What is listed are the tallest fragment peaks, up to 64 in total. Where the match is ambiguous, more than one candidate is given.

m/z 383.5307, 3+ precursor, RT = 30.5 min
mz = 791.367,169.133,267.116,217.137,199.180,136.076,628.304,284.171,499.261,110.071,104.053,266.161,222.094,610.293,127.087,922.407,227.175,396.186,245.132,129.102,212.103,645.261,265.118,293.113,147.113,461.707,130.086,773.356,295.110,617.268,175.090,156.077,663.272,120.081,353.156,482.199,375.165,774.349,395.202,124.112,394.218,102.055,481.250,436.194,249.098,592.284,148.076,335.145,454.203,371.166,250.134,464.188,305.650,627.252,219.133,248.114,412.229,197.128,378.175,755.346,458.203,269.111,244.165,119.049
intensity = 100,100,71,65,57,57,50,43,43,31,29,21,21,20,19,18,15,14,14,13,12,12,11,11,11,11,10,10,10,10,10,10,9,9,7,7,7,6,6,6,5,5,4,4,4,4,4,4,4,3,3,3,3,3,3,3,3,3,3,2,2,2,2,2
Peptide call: ILMYESQHK
Conf.: confident, 99%
Formula: C51H81N13O15S; Calculated monoisotopic mass: 1147.5696 Da; Cleavages seen: 7 of 8; Residues the ladder does not order: none
Explained peaks: y1 = 147.113 | y2 = 284.171 | y3 = 412.229 | y4 = 499.261 | y4(2+) = 250.134 | y5 = 628.304 | y6 = 791.367 | y6(2+) = 396.186 | y7 = 922.407 | y7(2+) = 461.707 | b2 = 227.175 | y1-18 = 129.102 | y1-17 = 130.086 | y2-18 = 266.161 | y3-18 = 394.218 | y3-17 = 395.202 | y4-18 = 481.250 | y5-18 = 610.293 | y5-18(2+) = 305.650 | y6-18 = 773.356 | a2 = 199.180 | LM-28 internal = 217.137 | LM internal = 245.132 | YE-28 internal = 265.118 | MY-28 internal = 267.116 | YE internal = 293.113 | MY internal = 295.110 | SQH-18 internal = 335.145 | SQH internal = 353.156 | ESQH internal = 482.199 | imm(E) = 102.055 | imm(M) = 104.053 | imm(H) = 110.071 | imm(Y) = 136.076

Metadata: Conditions of this sample: organism: Arabidopsis thaliana; strain: Col-0; material: purified chloroplasts from rosette leaves; time: about 9 weeks after sowing; medium: potting mix, short day (10 h light); extract: PreOmics iST lysis, S-trap tryptic digest. The sample was digested using trypsin. These are HCD spectra acquired on Q Exactive HF.